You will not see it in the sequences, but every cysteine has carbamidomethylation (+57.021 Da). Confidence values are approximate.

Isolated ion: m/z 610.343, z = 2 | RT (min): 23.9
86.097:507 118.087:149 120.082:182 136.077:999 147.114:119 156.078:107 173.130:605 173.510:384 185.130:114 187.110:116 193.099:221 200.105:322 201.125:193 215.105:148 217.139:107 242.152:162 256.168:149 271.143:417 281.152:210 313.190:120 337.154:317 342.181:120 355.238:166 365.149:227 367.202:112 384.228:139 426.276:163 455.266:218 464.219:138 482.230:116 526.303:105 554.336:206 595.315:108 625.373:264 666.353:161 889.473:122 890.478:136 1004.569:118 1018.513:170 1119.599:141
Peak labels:
* 147.114 = y1
* 666.353 = y5
* 342.181 = b4
* 455.266 = b5
* 554.336 = b6
* 271.143 = VGN internal
* 384.228 = VGNI internal
* 86.097 = imm L/I
* 136.077 = imm Y
Leading candidate: AVGNIVNEIYK - 90%
Mods: none; Intensity explained: 34%; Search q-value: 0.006; Source protein: Endoribonuclease YSH1 (YSH1, Q06224); Organism: Saccharomyces cerevisiae; Measured neutral mass: 1218.671 Da; Stretches of unproven order: A1-N4, N7-Y10

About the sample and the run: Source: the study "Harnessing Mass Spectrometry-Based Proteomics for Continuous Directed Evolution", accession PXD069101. organism=Saccharomyces cerevisiae. Recorded for this sample: method: nano C18 LC, Orbitrap Fusion DDA, label-free. The peptides result from digestion with trypsin. Fragmentation = HCD.